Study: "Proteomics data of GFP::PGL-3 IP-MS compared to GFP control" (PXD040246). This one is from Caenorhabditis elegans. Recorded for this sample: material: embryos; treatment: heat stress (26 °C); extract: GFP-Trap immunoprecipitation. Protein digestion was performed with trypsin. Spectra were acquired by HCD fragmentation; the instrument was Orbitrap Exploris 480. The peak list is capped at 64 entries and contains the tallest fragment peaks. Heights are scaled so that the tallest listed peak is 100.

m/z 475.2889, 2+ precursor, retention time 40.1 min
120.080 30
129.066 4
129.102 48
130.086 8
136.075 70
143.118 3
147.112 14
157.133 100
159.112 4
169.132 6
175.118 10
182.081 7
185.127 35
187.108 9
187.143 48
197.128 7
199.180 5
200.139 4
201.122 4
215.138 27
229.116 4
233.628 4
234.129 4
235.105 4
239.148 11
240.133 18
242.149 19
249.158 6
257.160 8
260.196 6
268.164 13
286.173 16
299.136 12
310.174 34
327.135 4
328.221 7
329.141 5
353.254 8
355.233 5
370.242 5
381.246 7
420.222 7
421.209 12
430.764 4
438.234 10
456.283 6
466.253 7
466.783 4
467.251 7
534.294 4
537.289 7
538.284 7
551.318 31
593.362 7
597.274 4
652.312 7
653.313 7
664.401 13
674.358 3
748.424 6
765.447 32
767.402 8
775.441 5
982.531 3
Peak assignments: [(136.075, "imm(Y)"), (157.133, "a2"), (182.081, "y1"), (185.127, "b2"), (187.143, "internal LT-CO"), (197.128, "internal LT-H2O"), (215.138, "internal LT"), (242.149, "internal LQ"), (257.160, "internal QK"), (268.164, "b3-H2O"), (286.173, "b3"), (310.174, "y2"), (328.221, "internal LTI"), (355.233, "internal ILQ"), (370.242, "internal LQK"), (381.246, "b4-H2O"), (420.222, "y3-H2O"), (421.209, "y3-NH3"), (430.764, "y7-H2O(2+)"), (438.234, "y3"), (456.283, "internal TILQ"), (534.294, "y4-NH3"), (551.318, "y4"), (664.401, "y5"), (748.424, "y6-NH3"), (765.447, "y6")]
Sequence: ALTILQKY (prob. 99%)
Chemical formula: C45H76N10O12; Precursor mass error: -1.2 ppm; Intensity explained: 63%; Source protein: Vacuolar protein sorting-associated protein VTA1 homolog (CELE_T23G11.7, O45812); Location: 305-312; Protein's organism: Caenorhabditis elegans; Neutral mass: 948.563 Da; Order taken from the database: A1-L2